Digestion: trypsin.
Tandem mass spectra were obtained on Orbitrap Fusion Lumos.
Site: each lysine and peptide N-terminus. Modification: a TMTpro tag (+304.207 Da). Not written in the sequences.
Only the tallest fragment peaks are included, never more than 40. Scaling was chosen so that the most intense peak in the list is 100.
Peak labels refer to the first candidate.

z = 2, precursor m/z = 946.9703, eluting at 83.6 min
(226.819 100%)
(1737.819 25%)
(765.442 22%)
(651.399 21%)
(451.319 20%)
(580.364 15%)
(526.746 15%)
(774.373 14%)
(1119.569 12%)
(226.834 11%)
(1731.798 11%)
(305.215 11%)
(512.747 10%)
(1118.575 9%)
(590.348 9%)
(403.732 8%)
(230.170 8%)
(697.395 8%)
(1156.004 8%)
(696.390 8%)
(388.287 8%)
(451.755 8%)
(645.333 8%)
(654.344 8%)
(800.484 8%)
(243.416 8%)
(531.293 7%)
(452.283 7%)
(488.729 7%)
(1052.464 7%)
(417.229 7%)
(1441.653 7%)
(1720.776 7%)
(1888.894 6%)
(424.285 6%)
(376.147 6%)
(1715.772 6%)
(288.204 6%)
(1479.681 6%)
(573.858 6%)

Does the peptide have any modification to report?
The answer is no.

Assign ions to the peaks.
  288.20 y2
  305.22 intact tag
  424.29 a1
  452.28 b1
  531.29 y4
  645.33 y5
  774.37 y6
  1052.46 y8
  1119.57 b6
  1441.65 y11

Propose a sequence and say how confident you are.
FFELYDENNELR [99%]

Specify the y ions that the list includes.
y2, y4, y5, y6, y8 and y11.

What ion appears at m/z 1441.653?
m/z 1441.653, ion y11, the last 11 residues (FELYDENNELR), charge 1+.

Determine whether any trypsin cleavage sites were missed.
It has none.

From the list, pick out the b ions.
b1 and b6.